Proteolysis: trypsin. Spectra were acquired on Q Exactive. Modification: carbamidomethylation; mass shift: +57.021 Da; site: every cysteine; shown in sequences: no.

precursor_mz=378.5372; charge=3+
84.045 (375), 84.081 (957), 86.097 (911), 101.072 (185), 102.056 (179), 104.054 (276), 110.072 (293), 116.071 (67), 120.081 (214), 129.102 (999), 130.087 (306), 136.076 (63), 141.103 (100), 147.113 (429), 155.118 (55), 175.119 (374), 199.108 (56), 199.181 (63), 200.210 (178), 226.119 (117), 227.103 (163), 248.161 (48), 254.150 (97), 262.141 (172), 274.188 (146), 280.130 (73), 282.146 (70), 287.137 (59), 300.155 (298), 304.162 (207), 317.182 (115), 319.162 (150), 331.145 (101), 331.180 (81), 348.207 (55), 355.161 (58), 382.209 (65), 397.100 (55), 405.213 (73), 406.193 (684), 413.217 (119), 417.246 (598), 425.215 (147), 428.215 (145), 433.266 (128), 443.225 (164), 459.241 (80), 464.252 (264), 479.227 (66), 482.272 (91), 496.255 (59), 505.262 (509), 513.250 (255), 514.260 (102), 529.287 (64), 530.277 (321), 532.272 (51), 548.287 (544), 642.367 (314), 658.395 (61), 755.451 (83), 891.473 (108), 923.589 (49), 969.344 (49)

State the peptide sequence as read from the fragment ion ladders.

Precursor m/z 378.5372, charge 3+, neutral mass 1132.590 Da.

y-ion ladder, read starting at the C-terminus, from H2O plus a proton (19.018):
y1 147.113: +128.095 = K
y2 262.141: +115.028 = D
y3 319.162: +57.021 = G
y4 406.193: +87.031 = S
y5 505.262: +99.069 = V
Difference between MH+ and the last y ion: 628.34 = a gap, left open

Reading from the N-terminal end, the b series starts at a proton (1.007):
b 331.180: +330.173 = a gap, left open
b 459.241: +128.061 = Q
b 530.277: +71.036 = A

The complement of y 505.262 lies 99.07 from b 530.277: V

So far the sequence reads [gap 330.173]QAVVSGDK, with masses in place of the unread parts.

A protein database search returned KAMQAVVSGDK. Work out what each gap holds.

KAM weighs 330.173, for the gap of 330.173.
The whole peptide comes to 1132.591 Da, against 1132.590 measured.

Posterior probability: 99%
Peaks accounted for: [(147.11, "y1"), (262.14, "y2"), (319.16, "y3"), (406.19, "y4"), (505.26, "y5"), (331.18, "b3"), (459.24, "b4"), (530.28, "b5"), (129.10, "y1-H2O"), (130.09, "y1-NH3"), (513.25, "b5-NH3"), (331.15, "internal-AMQ"), (84.05, "immonium Q-NH3"), (84.08, "immonium K-NH3"), (101.07, "immonium Q"), (104.05, "immonium M")]